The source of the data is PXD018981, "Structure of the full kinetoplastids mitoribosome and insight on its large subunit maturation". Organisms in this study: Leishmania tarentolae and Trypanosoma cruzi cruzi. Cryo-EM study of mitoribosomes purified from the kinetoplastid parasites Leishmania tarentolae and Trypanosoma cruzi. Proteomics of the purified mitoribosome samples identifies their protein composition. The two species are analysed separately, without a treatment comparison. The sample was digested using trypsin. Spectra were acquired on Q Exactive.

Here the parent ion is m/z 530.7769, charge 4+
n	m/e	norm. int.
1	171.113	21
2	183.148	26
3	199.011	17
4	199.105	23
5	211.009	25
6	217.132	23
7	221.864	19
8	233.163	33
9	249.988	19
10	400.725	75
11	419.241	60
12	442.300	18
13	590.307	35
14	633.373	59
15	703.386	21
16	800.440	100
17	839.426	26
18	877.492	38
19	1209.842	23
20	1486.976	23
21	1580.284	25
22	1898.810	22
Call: TPPFKDANEKDPFTLLMR, 90%
Chemical formula: C96H150N24O28S; Monoisotopic mass: 2119.0772 Da; Mass error: +0.6 ppm; Explained intensity: 31%; Backbone bonds with an ion: 5 of 17; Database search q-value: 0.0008; Stretches of unproven order: T1-P2, P3-F4, K5-D11, P12-F13, T14-L15, L16-R18
Fragment annotation: 419.241 y3+, 633.373 y5+, 877.492 y7+, 839.426 y14++, 199.105 b2+, 171.113 a2+